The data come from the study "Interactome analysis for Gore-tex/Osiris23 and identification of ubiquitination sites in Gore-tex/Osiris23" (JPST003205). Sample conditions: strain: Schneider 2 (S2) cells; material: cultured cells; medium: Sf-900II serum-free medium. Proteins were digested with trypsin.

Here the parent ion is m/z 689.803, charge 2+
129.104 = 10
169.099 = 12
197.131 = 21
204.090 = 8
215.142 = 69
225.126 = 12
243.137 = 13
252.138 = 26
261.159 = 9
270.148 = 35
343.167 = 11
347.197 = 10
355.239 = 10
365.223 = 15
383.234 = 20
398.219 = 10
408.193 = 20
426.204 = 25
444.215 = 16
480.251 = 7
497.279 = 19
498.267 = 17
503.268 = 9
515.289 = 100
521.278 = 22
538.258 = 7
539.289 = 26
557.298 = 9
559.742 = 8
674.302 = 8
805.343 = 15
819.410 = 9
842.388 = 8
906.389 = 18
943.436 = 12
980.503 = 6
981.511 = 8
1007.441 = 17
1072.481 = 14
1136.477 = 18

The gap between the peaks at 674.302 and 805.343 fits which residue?
The residue matching the gap of 131.041 is methionine (M), residue mass 131.040.

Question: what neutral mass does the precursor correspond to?
In daltons, 1377.591, from (m/z − 1.00728) × 2.

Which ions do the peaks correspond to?
y1-H2O (129.10), a2 (215.14), b2-H2O (225.13), b2 (243.14), y2 (261.16), y3 (398.22), y9-H2O++ (559.74), y5 (674.30), y6 (805.34), y7-CH4SO (842.39), y7 (906.39), y8-CH4SO (943.44), y8 (1007.44), y9-CH4SO (1072.48), y9 (1136.48)

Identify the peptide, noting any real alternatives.
EIETTMEM(ox)HNK (95%)

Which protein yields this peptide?
Myosin heavy chain, non-muscle (zip, Q99323), residues 1712 to 1722 (shared; other genes: 1).

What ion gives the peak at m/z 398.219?
m/z 398.219 is labelled y3, which refers to the last 3 residues (HNK), charge 1+.

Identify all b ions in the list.
b2.

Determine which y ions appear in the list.
y2, y3, y5, y6, y7, y8 and y9.